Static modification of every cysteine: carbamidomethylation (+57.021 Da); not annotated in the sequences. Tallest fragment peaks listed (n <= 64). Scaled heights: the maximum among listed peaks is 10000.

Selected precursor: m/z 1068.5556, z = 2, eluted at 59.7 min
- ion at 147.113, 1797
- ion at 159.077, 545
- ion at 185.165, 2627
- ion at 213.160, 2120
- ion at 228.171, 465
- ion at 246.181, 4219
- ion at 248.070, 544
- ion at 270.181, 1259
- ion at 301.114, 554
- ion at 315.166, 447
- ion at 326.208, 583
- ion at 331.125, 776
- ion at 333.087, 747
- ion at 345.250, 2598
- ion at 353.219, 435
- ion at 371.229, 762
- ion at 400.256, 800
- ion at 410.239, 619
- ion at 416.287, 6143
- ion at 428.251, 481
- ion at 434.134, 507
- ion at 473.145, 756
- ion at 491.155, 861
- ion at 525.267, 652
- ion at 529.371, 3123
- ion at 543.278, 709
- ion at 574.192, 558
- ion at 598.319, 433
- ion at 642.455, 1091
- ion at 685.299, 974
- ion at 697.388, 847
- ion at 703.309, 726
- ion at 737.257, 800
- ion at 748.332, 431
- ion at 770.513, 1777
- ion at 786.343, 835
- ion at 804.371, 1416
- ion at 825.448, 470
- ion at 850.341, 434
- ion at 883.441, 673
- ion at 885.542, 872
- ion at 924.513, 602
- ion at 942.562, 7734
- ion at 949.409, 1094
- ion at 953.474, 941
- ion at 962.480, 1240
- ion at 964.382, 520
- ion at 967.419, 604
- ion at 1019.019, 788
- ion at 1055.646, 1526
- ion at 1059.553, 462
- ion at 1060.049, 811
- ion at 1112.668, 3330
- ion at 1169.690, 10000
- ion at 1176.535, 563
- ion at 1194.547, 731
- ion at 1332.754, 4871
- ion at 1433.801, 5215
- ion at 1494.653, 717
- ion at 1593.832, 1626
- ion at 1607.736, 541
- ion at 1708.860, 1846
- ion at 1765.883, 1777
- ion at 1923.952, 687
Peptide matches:
1) VLGTGN(+0.98)CTYGGIGDQIIAVVK - 99%
Formula: C93H154N24O31S; Error: +1.6 ppm; Backbone bonds with an ion: 20 of 20; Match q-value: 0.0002; Protein: Large ribosomal subunit protein uL14 (rplN, P73310); Position in protein: 24-44; Neutral mass: 2135.097 Da; Order not shown by the fragments: none
Explained peaks: y1 (147.113), int. GT (159.077), a2 (185.165), b2 (213.160), y2-H2O (228.171), y2 (246.181), b3 (270.181), int. GDQ (301.114), int. GTGN(+0.98) (331.125), int. GN(+0.98)C (333.087), y3 (345.250), b4-H2O (353.219), b4 (371.229), a5 (400.256), b5-H2O (410.239), y4 (416.287), b5 (428.251), int. TGN(+0.98)C (434.134), b6-H2O (525.267), y5 (529.371), b6 (543.278), y6 (642.455), b7-H2O (685.299), b7 (703.309), y7 (770.513), b8-H2O (786.343), y17++ (883.441), y8 (885.542), y9 (942.562), b9-H2O (949.409), y19-H2O++ (953.474), y19++ (962.480), b9 (967.419), y20++ (1019.019), y10 (1055.646), parent-H2O++ (1059.553), parent-NH3++ (1060.049), y11 (1112.668), y12 (1169.690), b12-H2O (1176.535), b12 (1194.547), y13 (1332.754), y14 (1433.801), b15 (1494.653), y15 (1593.832), b16 (1607.736), y16 (1708.860), y17 (1765.883), y19 (1923.952)

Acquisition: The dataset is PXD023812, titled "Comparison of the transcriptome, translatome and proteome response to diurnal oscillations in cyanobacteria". Source organism: Synechocystis sp. PCC 6803 substr. GT-I. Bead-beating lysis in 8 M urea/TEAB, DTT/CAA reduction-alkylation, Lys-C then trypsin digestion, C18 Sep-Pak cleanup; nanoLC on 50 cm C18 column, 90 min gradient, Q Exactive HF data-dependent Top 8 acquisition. Sample details: strain: PCC 6803 substrain GT-I; material: cells; medium: BG-11; setting: turbidostat photobioreactor, artificial day-night light regime, 7% CO2. Proteolysis: trypsin. Instrument and fragmentation method: Q Exactive HF, HCD.